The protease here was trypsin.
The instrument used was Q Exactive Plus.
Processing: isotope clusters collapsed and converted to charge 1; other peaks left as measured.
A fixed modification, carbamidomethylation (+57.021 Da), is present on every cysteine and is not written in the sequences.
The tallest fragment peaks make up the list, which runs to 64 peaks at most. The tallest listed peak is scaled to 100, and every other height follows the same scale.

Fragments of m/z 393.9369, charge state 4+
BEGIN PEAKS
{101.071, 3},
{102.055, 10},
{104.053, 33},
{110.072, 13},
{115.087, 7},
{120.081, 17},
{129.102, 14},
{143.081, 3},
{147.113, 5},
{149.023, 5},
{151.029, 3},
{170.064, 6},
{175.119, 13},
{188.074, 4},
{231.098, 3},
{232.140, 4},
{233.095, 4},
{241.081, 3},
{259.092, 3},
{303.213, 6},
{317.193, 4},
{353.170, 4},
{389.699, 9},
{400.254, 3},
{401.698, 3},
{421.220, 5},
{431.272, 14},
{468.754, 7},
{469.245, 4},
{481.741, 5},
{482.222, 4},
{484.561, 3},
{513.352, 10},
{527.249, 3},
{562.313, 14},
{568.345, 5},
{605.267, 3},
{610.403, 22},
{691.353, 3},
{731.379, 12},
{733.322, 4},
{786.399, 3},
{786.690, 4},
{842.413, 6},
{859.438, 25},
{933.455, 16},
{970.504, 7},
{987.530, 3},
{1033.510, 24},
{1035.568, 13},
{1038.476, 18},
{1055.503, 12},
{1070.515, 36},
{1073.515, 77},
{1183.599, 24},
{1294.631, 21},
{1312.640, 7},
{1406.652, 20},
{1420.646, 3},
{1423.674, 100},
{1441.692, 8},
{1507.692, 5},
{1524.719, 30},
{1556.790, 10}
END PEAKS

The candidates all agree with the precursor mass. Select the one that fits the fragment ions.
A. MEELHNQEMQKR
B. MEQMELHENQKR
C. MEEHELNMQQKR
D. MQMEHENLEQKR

The answer is A. Match counts for b and y ions: 10 for A, 5 for B, 6 for C and 4 for D.

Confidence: 0.99
Ions assigned: 101.071 imm(Q); 102.055 imm(E); 104.053 imm(M); 110.072 imm(H); 175.119 y(1); 231.098 int(EE-CO); 233.095 a(2); 241.081 int(EE-H2O); 259.092 int(EE); 303.213 y(2); 401.698 y(6)-NH3++; 431.272 y(3); 527.249 y(8)-NH3++; 562.313 y(4); 691.353 y(5); 933.455 y(7); 1070.515 y(8); 1183.599 y(9); 1294.631 y(10)-H2O; 1312.640 y(10); 1423.674 y(11)-H2O; 1441.692 y(11)